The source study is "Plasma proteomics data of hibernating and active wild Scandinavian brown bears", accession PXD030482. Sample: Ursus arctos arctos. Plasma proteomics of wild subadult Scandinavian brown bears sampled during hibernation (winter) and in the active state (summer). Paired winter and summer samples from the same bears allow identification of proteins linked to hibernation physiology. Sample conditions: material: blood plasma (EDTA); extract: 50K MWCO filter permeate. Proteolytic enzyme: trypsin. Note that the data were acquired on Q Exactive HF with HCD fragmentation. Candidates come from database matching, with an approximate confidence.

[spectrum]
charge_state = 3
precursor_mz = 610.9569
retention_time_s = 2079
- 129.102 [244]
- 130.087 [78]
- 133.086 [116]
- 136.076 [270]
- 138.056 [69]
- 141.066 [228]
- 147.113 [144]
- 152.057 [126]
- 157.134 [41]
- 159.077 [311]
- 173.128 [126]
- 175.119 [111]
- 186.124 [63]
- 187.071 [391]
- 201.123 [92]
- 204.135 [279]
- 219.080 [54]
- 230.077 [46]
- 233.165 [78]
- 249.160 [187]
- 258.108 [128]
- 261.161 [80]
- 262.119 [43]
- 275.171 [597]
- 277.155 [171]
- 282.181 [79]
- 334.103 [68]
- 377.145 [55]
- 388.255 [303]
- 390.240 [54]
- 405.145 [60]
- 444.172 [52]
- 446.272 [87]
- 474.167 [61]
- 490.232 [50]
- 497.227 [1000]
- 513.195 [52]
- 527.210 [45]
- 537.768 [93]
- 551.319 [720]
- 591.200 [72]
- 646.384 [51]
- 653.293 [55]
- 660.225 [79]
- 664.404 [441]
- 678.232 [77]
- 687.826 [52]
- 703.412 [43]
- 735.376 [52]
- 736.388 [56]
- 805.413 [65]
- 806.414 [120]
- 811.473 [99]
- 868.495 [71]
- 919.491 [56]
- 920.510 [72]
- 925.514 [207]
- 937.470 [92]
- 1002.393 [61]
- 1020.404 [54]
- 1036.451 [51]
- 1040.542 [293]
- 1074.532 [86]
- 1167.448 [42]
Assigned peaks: 147.113 = y1 +K | 204.135 = y2 +G | 275.171 = y3 +A | 388.255 = y4 +I | 551.319 = y5 +Y | 664.404 = y6 +I | 811.473 = y7 +F | 868.495 = y8 +G | 925.514 = y9 +G | 1040.542 = y10 +D | 187.071 = b2 +GE | 258.108 = b3 +A | 444.172 = b5 +DA | 1020.404 = b11 | 129.102 = y1-18 | 130.087 = y1-17 | 186.124 = y2-18 | 527.210 = b6-64 | 660.225 = b7-18 | 1002.393 = b11-18 | 159.077 = a2 | 173.128 = internal SL-28 | 201.123 = internal SL | 219.080 = internal AM[Oxidation] | 230.077 = internal DGG | 233.165 = internal FI-28 | 249.160 = internal IY-28 | 261.161 = internal FI | 262.119 = internal GGF | 277.155 = internal IY | 377.145 = internal DGGF | 390.240 = internal IYI | 405.145 = internal ADAM[Oxidation] | 136.076 = Y immonium
Interpretation: GEADAM[Oxidation]SLDGGFIYIAGK
P(correct): 99%
Error: -0.9 ppm
Share of listed intensity explained: 65%
Bond coverage: 13 of 17
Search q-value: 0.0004